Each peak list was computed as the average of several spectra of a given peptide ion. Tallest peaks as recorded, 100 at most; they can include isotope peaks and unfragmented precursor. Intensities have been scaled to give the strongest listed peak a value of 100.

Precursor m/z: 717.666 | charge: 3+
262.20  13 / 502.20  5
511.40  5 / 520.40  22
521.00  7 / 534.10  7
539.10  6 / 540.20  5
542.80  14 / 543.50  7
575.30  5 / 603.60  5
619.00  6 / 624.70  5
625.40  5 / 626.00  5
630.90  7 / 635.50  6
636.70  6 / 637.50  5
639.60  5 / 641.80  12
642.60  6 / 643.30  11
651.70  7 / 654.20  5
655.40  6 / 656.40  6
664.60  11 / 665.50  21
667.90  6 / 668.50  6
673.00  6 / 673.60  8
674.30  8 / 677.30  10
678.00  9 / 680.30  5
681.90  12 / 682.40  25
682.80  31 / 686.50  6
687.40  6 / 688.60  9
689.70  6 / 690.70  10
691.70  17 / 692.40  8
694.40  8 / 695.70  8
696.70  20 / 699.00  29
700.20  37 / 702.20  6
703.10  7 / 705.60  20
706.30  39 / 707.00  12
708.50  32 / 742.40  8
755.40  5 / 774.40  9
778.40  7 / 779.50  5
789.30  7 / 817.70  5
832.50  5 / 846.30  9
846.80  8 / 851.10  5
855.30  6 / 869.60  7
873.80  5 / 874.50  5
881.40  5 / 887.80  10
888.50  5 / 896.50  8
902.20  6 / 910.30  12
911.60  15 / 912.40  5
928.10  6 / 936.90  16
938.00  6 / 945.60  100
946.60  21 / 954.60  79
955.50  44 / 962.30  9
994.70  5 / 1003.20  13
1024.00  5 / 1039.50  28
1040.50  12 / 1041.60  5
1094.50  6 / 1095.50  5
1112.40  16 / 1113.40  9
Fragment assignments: 262.20 (y2) | 643.30 (y5) | 742.40 (y6) | 855.30 (y7) | 1039.50 (y9) | 520.40 (y9^2) | 846.30 (y15^2) | 954.60 (y17^2) | 575.30 (b5) | 1112.40 (b10) | 705.60 (b13^2) | 887.80 (b16^2) | 945.60 (b17^2) | 1003.20 (b18^2) | 1040.50 (y9 isotope) | 1113.40 (b10 isotope)
Top candidate: NESEDISHSLPSIVHEDDK
Estimated probability: 99%
Other possibilities: -
Modifications: none; Organism: Schizosaccharomyces pombe; Order taken from the database: N1-E2, S3-E4, I6-L10, P11-S12, H15-E16

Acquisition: Source species: Schizosaccharomyces pombe. The experiment used CID for fragmentation. Fragment masses are of low resolution, good to about 0.5 m/z.